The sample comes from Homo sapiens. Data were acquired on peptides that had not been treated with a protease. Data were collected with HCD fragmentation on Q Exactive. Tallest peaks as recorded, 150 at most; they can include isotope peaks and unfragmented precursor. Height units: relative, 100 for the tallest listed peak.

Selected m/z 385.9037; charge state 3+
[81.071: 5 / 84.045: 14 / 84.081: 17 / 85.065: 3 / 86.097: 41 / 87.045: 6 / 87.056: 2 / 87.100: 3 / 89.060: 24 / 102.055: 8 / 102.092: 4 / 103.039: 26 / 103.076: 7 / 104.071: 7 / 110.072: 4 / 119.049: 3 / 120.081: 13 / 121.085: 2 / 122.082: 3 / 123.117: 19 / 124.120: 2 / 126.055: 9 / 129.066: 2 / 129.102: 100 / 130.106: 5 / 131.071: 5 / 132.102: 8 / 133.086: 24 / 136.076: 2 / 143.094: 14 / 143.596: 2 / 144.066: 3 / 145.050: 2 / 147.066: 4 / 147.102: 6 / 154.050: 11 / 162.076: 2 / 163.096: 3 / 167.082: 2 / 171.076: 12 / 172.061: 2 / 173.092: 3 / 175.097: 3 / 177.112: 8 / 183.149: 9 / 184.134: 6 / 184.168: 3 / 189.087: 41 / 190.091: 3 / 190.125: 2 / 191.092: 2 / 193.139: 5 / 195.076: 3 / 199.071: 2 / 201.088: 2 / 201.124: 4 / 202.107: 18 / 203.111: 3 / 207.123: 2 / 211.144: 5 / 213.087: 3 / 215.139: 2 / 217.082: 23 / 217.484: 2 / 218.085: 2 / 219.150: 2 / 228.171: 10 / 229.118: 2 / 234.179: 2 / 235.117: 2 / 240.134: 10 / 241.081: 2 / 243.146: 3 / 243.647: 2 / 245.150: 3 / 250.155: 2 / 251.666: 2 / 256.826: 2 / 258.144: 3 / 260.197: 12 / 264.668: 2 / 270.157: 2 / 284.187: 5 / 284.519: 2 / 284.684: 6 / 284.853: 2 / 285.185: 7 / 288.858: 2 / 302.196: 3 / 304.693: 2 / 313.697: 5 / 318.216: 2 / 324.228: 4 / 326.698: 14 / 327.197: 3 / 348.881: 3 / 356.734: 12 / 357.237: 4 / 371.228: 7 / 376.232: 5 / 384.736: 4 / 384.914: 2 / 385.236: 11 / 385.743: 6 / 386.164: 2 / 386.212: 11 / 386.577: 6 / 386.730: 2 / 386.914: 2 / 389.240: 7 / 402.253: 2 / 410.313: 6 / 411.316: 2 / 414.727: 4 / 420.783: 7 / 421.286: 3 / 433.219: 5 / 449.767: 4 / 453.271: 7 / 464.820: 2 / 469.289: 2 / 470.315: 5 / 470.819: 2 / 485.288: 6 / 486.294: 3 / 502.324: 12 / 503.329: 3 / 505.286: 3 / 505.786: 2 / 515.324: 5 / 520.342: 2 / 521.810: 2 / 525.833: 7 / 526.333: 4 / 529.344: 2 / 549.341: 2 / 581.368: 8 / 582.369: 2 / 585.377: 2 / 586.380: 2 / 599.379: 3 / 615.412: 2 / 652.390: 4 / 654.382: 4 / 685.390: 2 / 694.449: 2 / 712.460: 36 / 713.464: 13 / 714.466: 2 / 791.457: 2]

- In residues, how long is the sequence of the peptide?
  10 residues long.

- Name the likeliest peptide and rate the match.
  SEVKPILEKL, secure, 99%

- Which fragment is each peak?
  84.045 = E-H2O immonium; 84.081 = K-NH3 immonium; 86.097 = L/I immonium; 87.100 = L/I immonium iso1; 102.055 = E immonium; 132.102 = y1; 189.087 = a2; 190.091 = a2 iso1; 199.071 = b2-H2O; 217.082 = b2; 218.085 = b2 iso1; 251.666 = y4++; 260.197 = y2; 324.228 = internal PIL; 356.734 = y6++; 357.237 = y6++ iso1; 371.228 = y3-H2O; 389.240 = y3; 420.783 = y7++; 421.286 = y7++ iso1; 453.271 = internal PILE; 470.315 = y8++; 470.819 = y8++ iso1; 502.324 = y4; 503.329 = y4 iso1; 525.833 = y9-H2O++; 526.333 = y9-H2O++ iso1; 581.368 = internal PILEK; 582.369 = internal PILEK iso1; 615.412 = y5; 654.382 = b6; 694.449 = y6-H2O; 712.460 = y6; 713.464 = y6 iso1; 714.466 = y6 iso2